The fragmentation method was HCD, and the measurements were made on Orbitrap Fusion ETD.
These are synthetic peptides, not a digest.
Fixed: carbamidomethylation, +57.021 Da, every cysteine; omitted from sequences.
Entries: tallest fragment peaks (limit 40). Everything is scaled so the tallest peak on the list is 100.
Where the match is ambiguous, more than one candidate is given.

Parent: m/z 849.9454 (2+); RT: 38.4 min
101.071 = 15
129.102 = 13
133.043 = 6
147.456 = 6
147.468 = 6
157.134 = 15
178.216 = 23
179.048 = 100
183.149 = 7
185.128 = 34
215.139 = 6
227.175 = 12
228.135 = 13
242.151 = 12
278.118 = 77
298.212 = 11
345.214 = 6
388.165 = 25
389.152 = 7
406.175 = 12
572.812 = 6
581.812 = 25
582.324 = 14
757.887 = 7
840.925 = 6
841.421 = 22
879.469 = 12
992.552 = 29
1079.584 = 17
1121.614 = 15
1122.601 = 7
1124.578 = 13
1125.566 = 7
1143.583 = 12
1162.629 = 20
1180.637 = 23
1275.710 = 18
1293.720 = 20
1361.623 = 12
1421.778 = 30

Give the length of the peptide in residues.
15 residues.

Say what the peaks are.
- 179.048: y1 +C
- 278.118: y2 +V
- 406.175: y3 +Q
- 757.887: y13 2+
- 185.128: b2 +AL
- 298.212: b3 +L
- 879.469: b8
- 992.552: b9 +L
- 1079.584: b10 +S
- 1180.637: b11 +T
- 1293.720: b12 +L
- 1421.778: b13 +Q
- 388.165: y3-H2O
- 389.152: y3-NH3
- 1162.629: b11-H2O
- 581.812: b11-H2O 2+
- 1275.710: b12-H2O
- 157.134: a2
- 215.139: internal-TL
- 227.175: internal-LL
- 228.135: internal-QV
- 242.151: internal-LQ
- 101.071: Imm-Q
- 133.043: Imm-C(cam)

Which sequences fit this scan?
1. ALLSQQTHLSTLQVC - very strong

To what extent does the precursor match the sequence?
Calc. m/z 849.9458, error -0.5 ppm.